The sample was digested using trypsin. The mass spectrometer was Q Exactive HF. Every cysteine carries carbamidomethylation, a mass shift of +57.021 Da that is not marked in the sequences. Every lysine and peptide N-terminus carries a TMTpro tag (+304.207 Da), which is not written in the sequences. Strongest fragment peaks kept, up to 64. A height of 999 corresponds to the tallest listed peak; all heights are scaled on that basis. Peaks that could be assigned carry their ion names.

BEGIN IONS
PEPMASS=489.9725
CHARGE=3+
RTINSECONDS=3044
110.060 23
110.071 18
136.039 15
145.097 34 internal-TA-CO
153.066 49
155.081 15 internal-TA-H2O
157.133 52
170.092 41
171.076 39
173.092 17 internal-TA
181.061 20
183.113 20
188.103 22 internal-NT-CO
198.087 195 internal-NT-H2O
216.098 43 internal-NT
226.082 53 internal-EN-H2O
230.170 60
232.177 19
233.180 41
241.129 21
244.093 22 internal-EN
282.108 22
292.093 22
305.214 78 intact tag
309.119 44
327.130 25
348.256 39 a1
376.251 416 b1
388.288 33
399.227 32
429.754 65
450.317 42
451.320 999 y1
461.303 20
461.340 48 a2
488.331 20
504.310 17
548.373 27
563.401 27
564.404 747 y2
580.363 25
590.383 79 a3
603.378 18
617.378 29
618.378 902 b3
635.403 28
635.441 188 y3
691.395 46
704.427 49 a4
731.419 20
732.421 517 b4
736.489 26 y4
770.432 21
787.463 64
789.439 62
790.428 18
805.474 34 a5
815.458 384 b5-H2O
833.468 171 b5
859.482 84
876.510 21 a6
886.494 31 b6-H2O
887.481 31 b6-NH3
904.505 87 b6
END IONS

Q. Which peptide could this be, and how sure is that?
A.
1. ALENTAIK (confidence 99%)

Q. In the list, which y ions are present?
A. y1, y2, y3 and y4.